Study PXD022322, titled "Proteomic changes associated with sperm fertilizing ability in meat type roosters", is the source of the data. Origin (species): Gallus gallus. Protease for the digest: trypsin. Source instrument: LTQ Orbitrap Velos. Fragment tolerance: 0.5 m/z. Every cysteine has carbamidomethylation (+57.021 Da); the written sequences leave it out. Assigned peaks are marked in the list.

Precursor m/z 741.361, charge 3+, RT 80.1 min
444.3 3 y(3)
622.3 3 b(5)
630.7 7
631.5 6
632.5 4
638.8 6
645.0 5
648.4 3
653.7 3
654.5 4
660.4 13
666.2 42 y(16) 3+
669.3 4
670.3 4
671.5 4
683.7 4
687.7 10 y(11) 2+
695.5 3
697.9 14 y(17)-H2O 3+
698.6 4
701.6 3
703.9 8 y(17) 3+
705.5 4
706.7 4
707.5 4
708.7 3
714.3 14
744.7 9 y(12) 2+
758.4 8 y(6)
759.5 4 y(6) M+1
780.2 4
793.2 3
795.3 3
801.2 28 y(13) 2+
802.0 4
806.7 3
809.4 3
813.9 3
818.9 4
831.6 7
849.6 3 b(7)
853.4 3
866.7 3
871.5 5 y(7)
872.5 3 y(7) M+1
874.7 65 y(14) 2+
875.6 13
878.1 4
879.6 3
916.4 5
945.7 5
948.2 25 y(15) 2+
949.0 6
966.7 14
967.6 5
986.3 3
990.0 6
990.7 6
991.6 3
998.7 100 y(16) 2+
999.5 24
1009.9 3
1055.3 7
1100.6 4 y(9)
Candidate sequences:
1. ILTM(+15.99)FLNICNDLSNLCHK (confidence 0.99)
PTMs: oxidation on M4; Monoisotopic mass: 2221.0694 Da; Explained intensity: 57%; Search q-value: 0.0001; Measured neutral mass: 2221.061 Da